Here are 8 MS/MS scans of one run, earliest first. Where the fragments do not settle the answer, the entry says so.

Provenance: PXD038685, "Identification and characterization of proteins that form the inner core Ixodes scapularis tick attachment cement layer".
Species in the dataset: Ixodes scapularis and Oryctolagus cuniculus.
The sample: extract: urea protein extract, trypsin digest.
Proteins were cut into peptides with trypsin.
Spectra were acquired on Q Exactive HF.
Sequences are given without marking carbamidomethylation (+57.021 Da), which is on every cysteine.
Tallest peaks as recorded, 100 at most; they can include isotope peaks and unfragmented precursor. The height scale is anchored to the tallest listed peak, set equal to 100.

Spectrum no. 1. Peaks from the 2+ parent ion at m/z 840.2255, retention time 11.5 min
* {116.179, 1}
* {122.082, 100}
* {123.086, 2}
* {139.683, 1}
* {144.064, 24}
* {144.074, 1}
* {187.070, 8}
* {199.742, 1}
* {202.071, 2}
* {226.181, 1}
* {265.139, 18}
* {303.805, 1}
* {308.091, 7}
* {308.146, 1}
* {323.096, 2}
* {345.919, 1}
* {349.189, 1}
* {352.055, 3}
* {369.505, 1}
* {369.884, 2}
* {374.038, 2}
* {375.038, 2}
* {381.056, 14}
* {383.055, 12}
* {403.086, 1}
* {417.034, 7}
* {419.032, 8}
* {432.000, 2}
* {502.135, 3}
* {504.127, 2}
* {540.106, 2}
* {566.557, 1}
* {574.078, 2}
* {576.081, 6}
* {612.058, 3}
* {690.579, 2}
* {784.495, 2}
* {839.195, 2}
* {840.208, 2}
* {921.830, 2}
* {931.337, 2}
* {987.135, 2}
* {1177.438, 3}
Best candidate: unknown
Measured neutral mass: 1678.436 Da

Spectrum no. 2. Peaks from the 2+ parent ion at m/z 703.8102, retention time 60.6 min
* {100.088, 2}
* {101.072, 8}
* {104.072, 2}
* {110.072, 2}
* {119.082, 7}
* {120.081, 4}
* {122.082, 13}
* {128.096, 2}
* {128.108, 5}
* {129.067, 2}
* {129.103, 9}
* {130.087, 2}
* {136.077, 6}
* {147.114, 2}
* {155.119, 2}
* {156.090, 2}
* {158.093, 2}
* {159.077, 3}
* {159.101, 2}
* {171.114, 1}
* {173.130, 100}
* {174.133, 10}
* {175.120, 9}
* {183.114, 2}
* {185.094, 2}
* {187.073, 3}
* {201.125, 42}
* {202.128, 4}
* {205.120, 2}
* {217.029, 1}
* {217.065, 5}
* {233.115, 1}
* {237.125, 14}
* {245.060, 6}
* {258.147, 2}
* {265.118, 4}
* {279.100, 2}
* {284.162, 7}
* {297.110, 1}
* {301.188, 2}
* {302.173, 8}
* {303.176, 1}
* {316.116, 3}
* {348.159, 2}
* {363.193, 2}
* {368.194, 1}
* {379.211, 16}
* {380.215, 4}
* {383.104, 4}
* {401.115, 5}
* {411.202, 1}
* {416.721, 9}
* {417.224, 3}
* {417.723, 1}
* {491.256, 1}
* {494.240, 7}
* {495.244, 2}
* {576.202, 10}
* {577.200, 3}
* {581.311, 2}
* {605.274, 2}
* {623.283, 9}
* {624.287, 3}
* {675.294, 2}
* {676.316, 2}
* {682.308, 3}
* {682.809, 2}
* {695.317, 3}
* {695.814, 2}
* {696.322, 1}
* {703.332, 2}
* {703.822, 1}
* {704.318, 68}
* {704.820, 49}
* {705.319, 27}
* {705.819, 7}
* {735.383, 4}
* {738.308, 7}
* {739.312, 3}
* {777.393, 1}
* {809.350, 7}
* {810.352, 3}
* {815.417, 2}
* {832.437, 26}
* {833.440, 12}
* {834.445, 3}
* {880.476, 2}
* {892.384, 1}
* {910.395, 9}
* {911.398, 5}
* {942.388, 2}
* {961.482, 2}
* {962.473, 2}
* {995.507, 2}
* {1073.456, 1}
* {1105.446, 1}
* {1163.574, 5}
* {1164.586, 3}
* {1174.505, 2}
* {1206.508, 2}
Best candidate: none found
Measured neutral mass: 1405.606 Da

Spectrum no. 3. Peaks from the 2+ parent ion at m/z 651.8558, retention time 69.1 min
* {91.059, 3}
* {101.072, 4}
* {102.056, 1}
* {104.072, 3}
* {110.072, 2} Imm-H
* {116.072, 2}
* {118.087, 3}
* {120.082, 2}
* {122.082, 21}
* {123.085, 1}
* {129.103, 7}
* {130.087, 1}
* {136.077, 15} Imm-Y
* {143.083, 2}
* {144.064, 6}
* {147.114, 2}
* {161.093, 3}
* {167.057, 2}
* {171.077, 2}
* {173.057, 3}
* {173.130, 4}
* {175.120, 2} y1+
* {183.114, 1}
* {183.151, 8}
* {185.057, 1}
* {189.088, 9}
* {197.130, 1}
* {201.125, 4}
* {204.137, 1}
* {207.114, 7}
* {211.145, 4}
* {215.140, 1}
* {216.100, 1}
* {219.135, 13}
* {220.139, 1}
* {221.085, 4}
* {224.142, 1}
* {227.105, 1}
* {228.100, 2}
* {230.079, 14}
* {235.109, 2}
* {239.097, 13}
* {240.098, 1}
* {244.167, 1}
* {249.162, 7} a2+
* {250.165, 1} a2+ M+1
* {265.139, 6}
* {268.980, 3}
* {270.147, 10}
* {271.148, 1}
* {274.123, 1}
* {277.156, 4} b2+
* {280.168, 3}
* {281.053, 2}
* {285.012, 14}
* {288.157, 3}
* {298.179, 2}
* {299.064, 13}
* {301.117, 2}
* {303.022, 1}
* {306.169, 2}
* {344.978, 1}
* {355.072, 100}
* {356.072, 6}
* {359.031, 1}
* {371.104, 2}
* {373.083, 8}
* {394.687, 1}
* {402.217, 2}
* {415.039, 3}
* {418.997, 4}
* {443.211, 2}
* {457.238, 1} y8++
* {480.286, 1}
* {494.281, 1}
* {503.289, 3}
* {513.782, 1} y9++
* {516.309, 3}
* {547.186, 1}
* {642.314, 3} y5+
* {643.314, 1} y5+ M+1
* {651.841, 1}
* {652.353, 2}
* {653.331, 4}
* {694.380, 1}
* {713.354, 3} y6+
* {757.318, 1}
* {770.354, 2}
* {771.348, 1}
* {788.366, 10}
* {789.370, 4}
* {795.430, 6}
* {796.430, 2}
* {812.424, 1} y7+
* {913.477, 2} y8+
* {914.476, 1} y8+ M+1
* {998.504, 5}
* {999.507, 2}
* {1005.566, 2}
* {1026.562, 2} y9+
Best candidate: YILTVAHCVAR - 0.65
Measured neutral mass: 1301.697 Da

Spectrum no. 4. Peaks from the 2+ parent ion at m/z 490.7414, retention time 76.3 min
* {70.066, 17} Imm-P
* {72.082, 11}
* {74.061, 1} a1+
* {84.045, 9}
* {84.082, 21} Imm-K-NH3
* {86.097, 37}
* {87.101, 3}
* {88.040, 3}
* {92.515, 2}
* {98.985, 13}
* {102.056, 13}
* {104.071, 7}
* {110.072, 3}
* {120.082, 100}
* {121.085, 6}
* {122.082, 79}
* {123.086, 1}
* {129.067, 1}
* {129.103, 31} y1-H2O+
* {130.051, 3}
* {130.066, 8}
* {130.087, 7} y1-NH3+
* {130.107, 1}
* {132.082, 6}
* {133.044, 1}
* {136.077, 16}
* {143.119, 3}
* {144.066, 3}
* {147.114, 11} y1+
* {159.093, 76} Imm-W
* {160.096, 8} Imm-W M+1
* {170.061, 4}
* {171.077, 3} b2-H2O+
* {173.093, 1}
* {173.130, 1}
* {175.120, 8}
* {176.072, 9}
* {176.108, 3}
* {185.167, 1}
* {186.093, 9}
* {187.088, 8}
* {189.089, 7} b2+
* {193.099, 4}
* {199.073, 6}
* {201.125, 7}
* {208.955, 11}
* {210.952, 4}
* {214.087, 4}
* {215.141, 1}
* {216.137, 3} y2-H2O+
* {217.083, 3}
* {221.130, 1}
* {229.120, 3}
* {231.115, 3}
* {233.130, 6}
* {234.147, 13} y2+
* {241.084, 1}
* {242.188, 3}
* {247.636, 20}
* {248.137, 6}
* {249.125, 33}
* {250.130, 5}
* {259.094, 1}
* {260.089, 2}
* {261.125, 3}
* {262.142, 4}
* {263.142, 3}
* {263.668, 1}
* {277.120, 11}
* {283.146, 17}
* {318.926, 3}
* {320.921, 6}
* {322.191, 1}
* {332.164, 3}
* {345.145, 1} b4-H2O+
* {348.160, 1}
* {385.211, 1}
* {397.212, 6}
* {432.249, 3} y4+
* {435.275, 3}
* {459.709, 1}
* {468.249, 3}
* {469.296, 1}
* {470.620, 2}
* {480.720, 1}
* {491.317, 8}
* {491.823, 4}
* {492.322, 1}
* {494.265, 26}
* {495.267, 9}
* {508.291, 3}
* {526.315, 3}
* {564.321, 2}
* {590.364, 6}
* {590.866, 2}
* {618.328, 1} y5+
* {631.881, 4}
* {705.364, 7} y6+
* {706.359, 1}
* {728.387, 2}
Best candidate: TSSSWPTSK - 0.90
Cleavages seen: 6 of 8 | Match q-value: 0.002 | Protein: Putative peritrophic membrane chitin binding protein (A0A4D5S422) | Measured neutral mass: 979.468 Da | Residues whose order the peaks leave open: T1-S2, P6-T7

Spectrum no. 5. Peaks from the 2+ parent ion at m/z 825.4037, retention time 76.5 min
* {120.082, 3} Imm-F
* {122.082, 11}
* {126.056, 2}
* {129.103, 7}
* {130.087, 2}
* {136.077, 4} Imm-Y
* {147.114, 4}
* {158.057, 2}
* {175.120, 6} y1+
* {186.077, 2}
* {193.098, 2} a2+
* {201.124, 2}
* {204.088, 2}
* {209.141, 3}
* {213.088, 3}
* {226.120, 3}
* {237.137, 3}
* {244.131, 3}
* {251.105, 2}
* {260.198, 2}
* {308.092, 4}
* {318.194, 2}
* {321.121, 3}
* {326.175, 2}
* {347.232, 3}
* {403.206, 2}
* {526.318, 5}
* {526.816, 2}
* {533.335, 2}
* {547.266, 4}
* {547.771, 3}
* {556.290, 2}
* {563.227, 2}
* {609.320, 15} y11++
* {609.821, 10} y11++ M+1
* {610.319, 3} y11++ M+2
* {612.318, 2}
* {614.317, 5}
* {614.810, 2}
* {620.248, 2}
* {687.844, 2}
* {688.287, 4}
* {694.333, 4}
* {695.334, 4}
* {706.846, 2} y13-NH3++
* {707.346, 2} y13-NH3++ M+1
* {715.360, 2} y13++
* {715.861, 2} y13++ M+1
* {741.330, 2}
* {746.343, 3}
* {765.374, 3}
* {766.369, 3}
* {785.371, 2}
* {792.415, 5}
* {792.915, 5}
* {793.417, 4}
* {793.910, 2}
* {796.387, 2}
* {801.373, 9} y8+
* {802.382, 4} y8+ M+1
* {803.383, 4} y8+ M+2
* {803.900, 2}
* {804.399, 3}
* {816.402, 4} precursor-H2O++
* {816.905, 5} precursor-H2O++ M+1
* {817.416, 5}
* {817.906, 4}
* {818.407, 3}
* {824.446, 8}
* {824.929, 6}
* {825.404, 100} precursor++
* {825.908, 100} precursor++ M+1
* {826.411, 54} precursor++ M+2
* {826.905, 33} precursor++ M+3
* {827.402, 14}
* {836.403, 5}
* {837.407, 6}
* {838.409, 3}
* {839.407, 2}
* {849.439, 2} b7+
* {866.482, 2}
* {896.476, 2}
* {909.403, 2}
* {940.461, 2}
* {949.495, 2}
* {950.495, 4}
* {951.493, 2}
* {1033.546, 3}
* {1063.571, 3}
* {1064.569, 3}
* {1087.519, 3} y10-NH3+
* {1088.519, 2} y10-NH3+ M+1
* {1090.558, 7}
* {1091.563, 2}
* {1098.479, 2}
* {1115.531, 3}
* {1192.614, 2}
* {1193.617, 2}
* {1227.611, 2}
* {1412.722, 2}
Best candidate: GYPDIFRPGGTGPCR - 0.55
Measured neutral mass: 1648.793 Da
Probable co-eluting peptide: LVDKELIAAGFSNNR [z=2] - y3+ 403.206, y6+ 694.333, y7+ 765.374, y8+ 836.403, y9+ 949.495

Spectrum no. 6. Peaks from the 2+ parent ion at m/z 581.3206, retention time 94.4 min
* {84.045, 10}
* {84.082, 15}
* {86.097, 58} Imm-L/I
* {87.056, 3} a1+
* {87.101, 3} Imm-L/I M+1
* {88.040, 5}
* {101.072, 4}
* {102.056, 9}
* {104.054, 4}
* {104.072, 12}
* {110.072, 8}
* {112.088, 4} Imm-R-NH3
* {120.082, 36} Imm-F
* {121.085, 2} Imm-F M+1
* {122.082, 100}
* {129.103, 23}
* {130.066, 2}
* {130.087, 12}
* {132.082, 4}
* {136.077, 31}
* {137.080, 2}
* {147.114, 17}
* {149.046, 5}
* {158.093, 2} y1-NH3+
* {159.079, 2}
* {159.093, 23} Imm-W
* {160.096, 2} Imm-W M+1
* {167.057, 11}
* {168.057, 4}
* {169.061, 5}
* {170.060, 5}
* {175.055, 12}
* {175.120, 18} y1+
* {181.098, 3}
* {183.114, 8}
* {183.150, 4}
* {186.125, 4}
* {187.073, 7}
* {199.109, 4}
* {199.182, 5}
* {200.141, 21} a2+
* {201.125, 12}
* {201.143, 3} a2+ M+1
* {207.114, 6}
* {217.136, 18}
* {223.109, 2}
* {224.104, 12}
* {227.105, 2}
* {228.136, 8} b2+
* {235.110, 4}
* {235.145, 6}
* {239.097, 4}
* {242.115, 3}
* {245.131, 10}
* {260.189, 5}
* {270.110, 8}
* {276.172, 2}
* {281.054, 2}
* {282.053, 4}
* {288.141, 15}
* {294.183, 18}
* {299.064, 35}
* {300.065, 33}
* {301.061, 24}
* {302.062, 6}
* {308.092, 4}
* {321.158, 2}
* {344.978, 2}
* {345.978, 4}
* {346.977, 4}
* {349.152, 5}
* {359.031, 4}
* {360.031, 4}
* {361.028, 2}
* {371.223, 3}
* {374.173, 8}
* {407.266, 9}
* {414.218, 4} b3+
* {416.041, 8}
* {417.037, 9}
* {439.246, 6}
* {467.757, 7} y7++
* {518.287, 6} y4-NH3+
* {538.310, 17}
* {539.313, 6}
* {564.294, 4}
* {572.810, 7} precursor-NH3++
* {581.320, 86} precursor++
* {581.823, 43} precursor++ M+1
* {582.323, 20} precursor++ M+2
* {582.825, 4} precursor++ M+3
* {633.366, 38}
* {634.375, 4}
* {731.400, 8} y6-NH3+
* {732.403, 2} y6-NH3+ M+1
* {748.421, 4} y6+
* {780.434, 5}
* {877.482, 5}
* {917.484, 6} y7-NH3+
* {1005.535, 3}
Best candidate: NLWNVFGRR - 0.25
Measured neutral mass: 1160.627 Da

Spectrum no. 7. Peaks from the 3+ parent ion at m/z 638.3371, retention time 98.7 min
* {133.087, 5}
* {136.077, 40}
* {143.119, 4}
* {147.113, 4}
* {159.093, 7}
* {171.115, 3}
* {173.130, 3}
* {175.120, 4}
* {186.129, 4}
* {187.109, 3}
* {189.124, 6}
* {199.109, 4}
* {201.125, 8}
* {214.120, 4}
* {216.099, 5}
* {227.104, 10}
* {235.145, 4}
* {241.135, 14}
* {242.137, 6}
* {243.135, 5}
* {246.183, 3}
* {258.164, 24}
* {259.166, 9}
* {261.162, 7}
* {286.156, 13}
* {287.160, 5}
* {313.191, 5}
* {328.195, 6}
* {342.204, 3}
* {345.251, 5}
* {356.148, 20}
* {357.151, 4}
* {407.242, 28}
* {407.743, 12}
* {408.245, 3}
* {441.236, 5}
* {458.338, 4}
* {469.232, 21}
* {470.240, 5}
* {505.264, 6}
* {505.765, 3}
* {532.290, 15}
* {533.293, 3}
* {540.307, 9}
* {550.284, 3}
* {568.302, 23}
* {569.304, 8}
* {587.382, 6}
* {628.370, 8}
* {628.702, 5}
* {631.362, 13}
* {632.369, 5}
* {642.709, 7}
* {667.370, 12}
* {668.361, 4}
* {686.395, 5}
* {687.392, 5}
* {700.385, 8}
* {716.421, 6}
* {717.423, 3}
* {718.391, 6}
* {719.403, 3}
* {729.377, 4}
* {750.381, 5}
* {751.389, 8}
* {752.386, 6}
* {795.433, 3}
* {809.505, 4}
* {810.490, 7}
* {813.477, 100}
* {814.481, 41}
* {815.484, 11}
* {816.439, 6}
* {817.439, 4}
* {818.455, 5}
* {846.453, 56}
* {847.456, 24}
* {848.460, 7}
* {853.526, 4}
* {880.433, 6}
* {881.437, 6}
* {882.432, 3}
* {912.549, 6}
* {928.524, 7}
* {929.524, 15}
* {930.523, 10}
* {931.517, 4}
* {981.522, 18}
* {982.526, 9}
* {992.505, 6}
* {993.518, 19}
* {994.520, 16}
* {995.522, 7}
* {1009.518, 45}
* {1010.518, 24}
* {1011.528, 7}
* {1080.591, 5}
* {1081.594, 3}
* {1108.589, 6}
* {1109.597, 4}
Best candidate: unidentified
Measured neutral mass: 1911.989 Da

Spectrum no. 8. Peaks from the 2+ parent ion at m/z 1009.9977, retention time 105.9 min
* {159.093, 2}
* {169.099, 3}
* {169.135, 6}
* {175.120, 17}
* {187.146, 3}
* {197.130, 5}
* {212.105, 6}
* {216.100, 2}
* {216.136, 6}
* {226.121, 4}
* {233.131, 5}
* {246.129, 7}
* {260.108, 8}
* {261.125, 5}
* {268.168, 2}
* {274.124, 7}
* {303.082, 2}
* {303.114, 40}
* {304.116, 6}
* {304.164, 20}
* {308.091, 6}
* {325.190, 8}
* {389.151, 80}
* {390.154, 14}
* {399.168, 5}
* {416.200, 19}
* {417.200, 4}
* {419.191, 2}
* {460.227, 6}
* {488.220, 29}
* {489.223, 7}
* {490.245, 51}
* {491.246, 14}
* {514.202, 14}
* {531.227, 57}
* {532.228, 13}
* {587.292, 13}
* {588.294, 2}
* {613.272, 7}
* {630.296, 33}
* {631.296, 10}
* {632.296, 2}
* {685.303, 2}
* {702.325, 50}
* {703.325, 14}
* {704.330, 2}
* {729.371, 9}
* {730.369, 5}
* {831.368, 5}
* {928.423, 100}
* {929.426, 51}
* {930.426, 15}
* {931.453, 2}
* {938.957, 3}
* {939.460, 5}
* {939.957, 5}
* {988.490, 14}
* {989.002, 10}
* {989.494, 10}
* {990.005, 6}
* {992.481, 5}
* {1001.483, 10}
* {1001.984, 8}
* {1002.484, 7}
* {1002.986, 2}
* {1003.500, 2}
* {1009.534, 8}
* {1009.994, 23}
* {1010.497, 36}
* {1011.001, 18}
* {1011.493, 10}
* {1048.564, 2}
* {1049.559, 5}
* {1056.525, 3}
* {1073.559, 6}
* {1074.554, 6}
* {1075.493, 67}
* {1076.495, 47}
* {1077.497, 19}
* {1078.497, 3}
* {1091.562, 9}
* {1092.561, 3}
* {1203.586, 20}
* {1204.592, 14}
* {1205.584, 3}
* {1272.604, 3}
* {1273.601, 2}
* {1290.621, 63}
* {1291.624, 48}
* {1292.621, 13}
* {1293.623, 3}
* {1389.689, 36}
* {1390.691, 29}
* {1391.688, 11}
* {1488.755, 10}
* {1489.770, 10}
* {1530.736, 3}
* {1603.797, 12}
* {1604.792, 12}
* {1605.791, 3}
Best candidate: unknown
Measured neutral mass: 2017.981 Da